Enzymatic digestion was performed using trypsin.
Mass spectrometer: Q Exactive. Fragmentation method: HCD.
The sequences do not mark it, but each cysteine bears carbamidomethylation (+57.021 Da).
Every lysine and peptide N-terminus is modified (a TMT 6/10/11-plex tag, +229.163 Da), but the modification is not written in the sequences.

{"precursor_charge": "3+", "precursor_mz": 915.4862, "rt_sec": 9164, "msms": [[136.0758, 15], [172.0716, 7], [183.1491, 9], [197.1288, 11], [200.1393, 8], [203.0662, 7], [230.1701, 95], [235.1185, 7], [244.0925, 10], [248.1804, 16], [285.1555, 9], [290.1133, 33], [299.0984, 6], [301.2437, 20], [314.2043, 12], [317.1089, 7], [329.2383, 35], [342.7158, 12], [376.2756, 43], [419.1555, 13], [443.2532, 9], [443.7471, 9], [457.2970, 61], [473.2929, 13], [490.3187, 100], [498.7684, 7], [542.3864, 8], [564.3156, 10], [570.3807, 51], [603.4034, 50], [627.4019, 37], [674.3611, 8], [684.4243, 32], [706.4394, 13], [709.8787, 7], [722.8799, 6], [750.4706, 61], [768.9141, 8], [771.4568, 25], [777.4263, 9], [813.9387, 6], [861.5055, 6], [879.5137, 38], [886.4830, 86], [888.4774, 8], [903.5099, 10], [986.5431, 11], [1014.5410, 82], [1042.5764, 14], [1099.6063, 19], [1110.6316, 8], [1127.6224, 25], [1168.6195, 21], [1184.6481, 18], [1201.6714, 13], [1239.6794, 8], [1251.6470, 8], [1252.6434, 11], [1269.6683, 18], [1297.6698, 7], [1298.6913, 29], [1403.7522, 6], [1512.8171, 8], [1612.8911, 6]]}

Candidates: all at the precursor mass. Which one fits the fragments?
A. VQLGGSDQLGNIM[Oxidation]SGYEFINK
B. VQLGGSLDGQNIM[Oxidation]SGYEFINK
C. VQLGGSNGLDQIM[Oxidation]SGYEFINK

Chosen: A (VQLGGSDQLGNIM[Oxidation]SGYEFINK). Matched fragment ions of the b and y series: 18 for A, 15 for B and 14 for C.

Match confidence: 0.99
Marked peaks:
- 376.2756: y1
- 490.3187: y2
- 603.4034: y3
- 750.4706: y4
- 879.5137: y5
- 1042.5764: y6
- 1099.6063: y7
- 329.2383: b1
- 457.2970: b2
- 570.3807: b3
- 627.4019: b4
- 684.4243: b5
- 771.4568: b6
- 886.4830: b7
- 1014.5410: b8
- 1127.6224: b9
- 1184.6481: b10
- 1298.6913: b11
- 473.2929: y2-NH3
- 861.5055: y5-H2O
- 1168.6195: y8-H2O
- 1269.6683: y9-CH4SO
- 301.2437: a1
- 542.3864: a3
- 986.5431: a8
- 172.0716: int GN
- 203.0662: int SD
- 244.0925: int DQ
- 285.1555: int LGN
- 317.1089: int GGSD
- 136.0758: immonium Y
- 230.1701: cleaved tag